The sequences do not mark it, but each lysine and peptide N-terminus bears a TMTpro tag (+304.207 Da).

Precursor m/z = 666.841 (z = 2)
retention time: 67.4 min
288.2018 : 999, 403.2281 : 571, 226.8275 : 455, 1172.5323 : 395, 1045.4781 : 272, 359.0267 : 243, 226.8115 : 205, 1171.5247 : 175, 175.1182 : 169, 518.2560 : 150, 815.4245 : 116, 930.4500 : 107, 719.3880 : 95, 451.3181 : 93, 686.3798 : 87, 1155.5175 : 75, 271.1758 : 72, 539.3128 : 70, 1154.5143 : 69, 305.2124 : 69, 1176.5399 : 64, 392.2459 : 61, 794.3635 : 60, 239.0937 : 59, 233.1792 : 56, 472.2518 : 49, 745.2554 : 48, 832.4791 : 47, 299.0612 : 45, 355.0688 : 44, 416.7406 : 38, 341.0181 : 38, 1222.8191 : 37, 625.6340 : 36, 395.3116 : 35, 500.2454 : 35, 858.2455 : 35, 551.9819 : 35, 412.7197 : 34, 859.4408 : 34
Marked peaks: {"y2+": 288.2018, "y3+": 403.2281, "b6+": 1045.4781, "y1+": 175.1182, "y4+": 518.2560, "b4+": 815.4245, "b5+": 930.4500, "b3+": 686.3798, "y2-NH3+": 271.1758, "b2+": 539.3128, "cleaved tag": 305.2124, "b1+": 392.2459, "y6+": 794.3635, "y4-H2O+": 500.2454}
ID: SFFEN(deam)DLR
Probability correct: 99%
Modifications: deamidation on N5; Monoisotopic mass: 1331.6682 Da; Cleavages seen: 7 of 7; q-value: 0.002; Residues the ladder does not order: none

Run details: Digestion: trypsin. Instrument used: Orbitrap Fusion Lumos.